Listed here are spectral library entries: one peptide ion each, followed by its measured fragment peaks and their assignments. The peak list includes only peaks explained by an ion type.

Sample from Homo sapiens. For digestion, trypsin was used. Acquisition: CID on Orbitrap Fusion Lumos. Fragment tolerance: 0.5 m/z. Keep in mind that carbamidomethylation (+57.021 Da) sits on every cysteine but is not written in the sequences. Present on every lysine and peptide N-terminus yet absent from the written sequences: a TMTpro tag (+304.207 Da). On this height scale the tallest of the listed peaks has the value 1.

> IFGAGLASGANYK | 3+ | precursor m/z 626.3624
418.2 | 0.05 "b1"
432.3 | 0.19 "b6^2"
451.2 | 0.62 "y1"
452.2 | 0.06 "y1 iso1"
463.6 | 0.09 "y6-NH3^2 or y6-H2O^2"
467.8 | 0.44 "b7^2"
472.1 | 0.08 "y6^2"
507.7 | 0.05 "y7^2"
511.3 | 0.17 "b8^2"
530.8 | 0.42 "b9-H2O^2"
539.8 | 0.11 "b9^2"
575.3 | 0.56 "b10^2"
614.5 | 0.71 "y2"
620.4 | 0.15 "prec-H2O^3"
693.3 | 0.04 "b4"
713.9 | 1.00 "b12^2"
728.3 | 0.25 "y3"
729.3 | 0.03 "y3 iso1"
750.3 | 0.10 "b5"
751.3 | 0.02 "b5 iso1"
782.3 | 0.04 "y4-NH3"
856.3 | 0.07 "y5"
863.5 | 0.10 "b6"
934.4 | 0.13 "b7"
943.3 | 0.04 "y6"
1021.4 | 0.04 "b8"
Match probability: 99%

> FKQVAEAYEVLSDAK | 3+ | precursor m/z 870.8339
451.2 | 0.45 "y1"
522.3 | 0.32 "y2"
637.2 | 0.29 "y3"
692.1 | 0.13 "b7^2"
724.3 | 0.35 "y4"
750.6 | 0.13 "y11^2"
773.2 | 0.16 "b8^2"
819.3 | 0.14 "y5-H2O"
837.8 | 1.00 "b9^2"
887.3 | 0.47 "b10^2"
936.4 | 0.26 "y6"
944.4 | 0.35 "b11^2"
987.6 | 0.22 "b12^2"
1036.2 | 0.12 "b13-H2O^2"
Match probability: 99%

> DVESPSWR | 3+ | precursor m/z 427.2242
273.3 | 0.14 "y4^2"
316.8 | 0.17 "y5^2"
361.2 | 0.02 "y2"
368.2 | 0.16 "b4^2"
421.2 | 1.00 "prec-H2O^3"
448.1 | 0.02 "y3"
519.2 | 0.04 "b2"
545.2 | 0.12 "y4"
648.3 | 0.08 "b3"
735.3 | 0.06 "b4"
Match probability: 99%